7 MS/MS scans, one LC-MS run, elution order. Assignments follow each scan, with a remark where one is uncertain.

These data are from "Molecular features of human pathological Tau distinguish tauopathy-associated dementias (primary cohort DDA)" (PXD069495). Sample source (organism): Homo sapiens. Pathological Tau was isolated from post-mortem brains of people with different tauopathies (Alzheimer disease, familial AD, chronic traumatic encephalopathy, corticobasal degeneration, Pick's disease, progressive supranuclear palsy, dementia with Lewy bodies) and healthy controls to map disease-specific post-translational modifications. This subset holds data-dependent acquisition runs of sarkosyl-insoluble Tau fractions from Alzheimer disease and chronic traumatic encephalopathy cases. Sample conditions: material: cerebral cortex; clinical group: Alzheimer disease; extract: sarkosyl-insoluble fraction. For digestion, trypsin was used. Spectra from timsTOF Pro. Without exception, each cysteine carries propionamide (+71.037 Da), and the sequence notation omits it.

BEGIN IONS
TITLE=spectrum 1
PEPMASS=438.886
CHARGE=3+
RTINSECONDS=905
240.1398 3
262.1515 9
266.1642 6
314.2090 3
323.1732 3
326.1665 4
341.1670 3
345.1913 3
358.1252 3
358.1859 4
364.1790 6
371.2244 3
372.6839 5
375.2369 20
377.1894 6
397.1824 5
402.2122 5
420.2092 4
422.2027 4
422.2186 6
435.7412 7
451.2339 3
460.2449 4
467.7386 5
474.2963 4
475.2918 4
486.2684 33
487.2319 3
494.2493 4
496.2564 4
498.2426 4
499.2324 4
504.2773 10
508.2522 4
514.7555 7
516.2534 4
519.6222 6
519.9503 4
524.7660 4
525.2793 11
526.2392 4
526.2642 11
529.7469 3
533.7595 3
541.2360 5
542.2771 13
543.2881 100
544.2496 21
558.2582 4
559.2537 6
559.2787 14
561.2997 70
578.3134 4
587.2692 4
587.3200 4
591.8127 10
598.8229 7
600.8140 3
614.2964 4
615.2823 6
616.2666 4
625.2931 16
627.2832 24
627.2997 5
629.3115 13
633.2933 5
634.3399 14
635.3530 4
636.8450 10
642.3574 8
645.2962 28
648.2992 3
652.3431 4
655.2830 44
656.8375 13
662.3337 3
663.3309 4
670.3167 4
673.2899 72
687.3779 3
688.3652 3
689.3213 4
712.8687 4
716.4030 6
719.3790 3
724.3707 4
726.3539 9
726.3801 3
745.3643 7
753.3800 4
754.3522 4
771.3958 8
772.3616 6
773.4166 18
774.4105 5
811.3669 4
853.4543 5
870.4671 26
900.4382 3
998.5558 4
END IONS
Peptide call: GGSRGEEVGE(-h2o)LSR
Estimated confidence: more likely than not
Fragment assignments: y5 at 543.29; b7 at 673.29; b7-18 at 655.28; y4 at 486.27; a7 at 645.30; b6 at 544.25; y3 at 375.24; y12(2+) at 629.31; y5-18 at 525.28; y5-17 at 526.26; y2 at 262.15; y7 at 771.40; y6 at 642.36; b8 at 772.36; b9-18 at 811.37; b6-18 at 526.24; b8-18 at 754.35; a6 at 516.25; b4 at 358.19; y7-18 at 753.38; y8 at 900.44; y11(2+) at 600.81

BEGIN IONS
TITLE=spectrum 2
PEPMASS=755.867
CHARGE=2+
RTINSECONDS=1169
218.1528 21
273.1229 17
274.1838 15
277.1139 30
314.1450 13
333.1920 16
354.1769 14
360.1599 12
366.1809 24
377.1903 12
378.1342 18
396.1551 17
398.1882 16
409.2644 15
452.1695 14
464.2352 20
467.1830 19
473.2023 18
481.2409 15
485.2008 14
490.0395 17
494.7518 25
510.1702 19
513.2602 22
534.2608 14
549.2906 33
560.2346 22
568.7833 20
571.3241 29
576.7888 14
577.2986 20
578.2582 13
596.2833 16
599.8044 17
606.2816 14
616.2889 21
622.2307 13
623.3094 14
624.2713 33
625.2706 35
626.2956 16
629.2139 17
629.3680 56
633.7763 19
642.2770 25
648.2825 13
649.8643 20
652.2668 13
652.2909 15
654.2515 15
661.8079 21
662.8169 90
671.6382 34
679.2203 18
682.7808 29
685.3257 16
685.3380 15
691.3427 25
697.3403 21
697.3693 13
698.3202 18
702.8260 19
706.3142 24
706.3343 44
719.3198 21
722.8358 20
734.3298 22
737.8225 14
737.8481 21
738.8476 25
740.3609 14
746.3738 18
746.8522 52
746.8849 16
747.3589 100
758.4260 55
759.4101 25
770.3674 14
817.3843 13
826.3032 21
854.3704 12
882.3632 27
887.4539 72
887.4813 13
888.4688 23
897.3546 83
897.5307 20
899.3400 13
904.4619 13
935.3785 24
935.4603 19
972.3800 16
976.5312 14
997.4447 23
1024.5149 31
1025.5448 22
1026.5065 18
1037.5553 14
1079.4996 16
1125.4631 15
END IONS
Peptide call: VSGN(deam)QHEELQNVR
Estimated confidence: highly likely
Fragment assignments: precursor-17(2+) at 747.36; y11(2+) at 662.82; y7 at 887.45; y5 at 629.37; y6 at 758.43; precursor-18(2+) at 746.85; y12(2+) at 706.33; b6 at 624.27; y8 at 1024.51; b8 at 882.36; y12-18(2+) at 697.34; y2 at 274.18; y9(2+) at 576.79

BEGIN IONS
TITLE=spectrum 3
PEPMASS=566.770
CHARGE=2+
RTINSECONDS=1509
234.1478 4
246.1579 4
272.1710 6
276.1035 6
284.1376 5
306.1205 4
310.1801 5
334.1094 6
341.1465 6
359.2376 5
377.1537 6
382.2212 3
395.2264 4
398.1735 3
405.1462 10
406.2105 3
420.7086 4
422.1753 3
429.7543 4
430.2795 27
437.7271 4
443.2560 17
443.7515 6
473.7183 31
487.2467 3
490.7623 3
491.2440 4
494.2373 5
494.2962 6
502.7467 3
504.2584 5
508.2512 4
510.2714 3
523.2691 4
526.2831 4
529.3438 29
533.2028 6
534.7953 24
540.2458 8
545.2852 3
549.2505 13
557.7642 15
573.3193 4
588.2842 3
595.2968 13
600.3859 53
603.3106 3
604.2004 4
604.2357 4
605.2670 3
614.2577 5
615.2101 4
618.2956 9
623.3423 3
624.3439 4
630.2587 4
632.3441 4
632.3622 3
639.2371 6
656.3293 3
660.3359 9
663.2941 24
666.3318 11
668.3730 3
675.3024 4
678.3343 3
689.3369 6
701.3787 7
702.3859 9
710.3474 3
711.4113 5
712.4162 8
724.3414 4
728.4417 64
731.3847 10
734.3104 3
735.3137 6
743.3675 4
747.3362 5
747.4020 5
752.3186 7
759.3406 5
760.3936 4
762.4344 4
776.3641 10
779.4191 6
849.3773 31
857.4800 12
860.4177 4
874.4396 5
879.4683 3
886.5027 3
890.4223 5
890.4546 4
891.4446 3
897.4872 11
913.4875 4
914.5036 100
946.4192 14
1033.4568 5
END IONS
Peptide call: EENHELFSK
Estimated confidence: more likely than not
Fragment assignments: precursor-18(2+) at 557.76; b6 at 752.32; y4 at 494.30; b5 at 639.24; y7 at 874.44; y7(2+) at 437.73; y6 at 760.39; y2 at 234.15; y6-17 at 743.37; b6-18 at 734.31; y5 at 623.34

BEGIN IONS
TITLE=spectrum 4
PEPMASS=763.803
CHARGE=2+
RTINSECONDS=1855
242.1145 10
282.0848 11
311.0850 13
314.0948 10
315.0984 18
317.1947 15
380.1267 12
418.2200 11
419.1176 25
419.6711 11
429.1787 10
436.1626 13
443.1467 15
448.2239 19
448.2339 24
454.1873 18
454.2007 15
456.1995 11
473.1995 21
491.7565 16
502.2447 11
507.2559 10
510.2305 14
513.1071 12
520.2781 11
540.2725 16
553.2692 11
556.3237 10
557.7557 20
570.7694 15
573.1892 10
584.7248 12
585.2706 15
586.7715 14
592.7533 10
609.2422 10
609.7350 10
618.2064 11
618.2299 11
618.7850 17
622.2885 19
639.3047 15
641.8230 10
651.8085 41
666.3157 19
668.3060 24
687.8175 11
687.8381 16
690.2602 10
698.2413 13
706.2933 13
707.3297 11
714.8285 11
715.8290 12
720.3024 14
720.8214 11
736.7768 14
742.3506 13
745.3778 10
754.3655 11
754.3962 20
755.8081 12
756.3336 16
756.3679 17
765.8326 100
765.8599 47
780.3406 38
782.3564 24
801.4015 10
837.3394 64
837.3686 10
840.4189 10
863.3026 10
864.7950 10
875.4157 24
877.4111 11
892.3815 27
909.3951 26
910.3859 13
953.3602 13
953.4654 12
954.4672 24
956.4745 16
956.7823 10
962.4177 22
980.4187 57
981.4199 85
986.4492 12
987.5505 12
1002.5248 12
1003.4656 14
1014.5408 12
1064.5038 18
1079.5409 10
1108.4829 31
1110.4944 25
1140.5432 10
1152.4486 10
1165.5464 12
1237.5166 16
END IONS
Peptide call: DCEQAENW(diox)MAAR
Estimated confidence: highly likely
Fragment assignments: y8 at 980.42; y6 at 780.34; y9 at 1108.48; y7 at 909.40; b3 at 419.12; y4 at 448.23; y8-18 at 962.42; y5 at 666.32; y10 at 1237.52; y3 at 317.19; y11(2+) at 706.29; b5 at 618.23

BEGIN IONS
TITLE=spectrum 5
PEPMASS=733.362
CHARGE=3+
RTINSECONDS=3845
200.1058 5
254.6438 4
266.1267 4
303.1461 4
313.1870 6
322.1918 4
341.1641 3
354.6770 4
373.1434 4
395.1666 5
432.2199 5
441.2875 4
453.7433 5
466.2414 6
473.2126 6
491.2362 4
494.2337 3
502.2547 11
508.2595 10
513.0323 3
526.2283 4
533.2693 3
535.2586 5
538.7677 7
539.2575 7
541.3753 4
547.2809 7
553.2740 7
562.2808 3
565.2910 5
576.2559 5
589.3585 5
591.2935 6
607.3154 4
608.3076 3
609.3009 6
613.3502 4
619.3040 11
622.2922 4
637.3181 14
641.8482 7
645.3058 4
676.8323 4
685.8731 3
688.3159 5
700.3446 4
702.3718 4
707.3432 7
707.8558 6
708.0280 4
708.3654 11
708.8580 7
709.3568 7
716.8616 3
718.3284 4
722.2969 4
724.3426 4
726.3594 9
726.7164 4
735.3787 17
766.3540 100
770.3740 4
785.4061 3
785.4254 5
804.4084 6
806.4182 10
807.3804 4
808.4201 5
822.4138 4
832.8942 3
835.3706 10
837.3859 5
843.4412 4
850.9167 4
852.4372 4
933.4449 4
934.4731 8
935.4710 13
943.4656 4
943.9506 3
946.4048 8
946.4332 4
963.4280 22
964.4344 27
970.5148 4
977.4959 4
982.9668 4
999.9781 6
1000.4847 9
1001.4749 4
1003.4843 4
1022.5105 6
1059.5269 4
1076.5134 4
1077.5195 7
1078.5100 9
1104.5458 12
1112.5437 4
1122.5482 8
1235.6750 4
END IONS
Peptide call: AQLEGHAVQSTLQS(-h2o)EEWFR
Estimated confidence: highly likely
Fragment assignments: y5 at 766.35; y7 at 963.43; y4 at 637.32; b11-18 at 1104.55; y4-18 at 619.30; b10-18(2+) at 502.25; y3 at 508.26; b8 at 806.42; y6 at 835.37; y17(2+)+i at 1000.48; y7-17 at 946.40; b9 at 934.47; b11 at 1122.55; b11-17(2+) at 553.27; y8(2+) at 538.77; b7 at 707.34; b3 at 313.19; b14-18(2+) at 707.86; y17(2+) at 999.98; y7-18(2+) at 473.21; internal-EGHA at 395.17; b2 at 200.11; y11-17(2+) at 688.32; b16-17(2+) at 837.39; y8 at 1076.51; internal-GHA at 266.13; y3-17 at 491.24; y2 at 322.19; b10-18 at 1003.48; b14(2+) at 716.86

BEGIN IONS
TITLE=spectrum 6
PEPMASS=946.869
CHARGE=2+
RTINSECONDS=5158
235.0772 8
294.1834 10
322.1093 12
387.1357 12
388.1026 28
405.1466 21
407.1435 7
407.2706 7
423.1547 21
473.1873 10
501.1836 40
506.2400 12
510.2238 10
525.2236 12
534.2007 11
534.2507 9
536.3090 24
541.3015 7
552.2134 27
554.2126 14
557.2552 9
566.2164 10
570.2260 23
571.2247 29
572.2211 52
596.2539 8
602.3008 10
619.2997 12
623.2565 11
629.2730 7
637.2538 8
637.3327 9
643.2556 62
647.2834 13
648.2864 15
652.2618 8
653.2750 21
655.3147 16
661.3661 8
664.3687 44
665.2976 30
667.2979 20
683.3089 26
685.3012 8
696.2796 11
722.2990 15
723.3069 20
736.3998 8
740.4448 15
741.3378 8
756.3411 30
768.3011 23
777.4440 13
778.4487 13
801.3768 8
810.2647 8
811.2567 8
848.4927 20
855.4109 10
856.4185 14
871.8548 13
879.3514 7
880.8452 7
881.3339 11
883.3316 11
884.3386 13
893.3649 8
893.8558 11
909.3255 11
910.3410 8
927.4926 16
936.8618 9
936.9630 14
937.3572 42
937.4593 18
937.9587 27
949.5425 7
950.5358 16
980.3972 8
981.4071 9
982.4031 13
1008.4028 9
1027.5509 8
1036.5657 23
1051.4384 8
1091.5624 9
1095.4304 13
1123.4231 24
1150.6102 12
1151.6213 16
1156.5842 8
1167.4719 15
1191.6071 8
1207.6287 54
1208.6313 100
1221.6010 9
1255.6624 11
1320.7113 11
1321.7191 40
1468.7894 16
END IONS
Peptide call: no confident match

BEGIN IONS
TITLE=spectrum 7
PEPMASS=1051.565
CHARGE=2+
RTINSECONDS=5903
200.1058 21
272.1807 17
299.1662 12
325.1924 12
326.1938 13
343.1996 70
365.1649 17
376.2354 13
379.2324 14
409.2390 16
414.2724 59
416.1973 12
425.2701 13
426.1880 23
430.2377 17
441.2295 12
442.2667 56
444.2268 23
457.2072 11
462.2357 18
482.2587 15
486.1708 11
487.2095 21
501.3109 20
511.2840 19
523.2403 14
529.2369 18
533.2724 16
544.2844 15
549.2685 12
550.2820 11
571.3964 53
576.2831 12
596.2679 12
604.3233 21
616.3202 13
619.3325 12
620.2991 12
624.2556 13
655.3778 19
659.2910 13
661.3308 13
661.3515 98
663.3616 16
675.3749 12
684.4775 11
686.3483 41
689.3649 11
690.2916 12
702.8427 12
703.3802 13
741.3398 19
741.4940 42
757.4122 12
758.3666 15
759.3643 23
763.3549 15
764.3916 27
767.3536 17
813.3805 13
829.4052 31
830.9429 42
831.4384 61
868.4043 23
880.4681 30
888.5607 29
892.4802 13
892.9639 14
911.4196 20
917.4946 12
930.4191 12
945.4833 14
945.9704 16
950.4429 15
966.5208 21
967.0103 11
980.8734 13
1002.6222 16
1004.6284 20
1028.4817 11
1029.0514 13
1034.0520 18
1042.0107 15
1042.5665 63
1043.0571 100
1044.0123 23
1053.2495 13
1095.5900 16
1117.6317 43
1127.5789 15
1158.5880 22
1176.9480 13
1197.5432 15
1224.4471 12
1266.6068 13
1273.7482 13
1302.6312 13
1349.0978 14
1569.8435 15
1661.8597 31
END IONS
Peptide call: GLTAVSNN(deam)AGVDNFGLGLLLR
Estimated confidence: about even
Runners-up: GLTAVSN(deam)NAGVDNFGLGLLLR - about even
Fragment assignments (best match): precursor-17(2+) at 1043.06; b4 at 343.20; precursor-18(2+) at 1042.57; y16(2+)+i at 831.44; a5 at 414.27; b5 at 442.27; y5 at 571.40; y10 at 1117.63; y7 at 741.49; y16(2+) at 830.94; b9 at 829.41; y17(2+) at 880.47; y8 at 888.56; b10-18 at 868.40; y19(2+) at 966.52; b6-18 at 511.28; b8-17 at 741.34; y9 at 1002.62; b8 at 758.37; b13-17 at 1197.54; y12 at 1273.75; b4-18 at 325.19; y6 at 684.48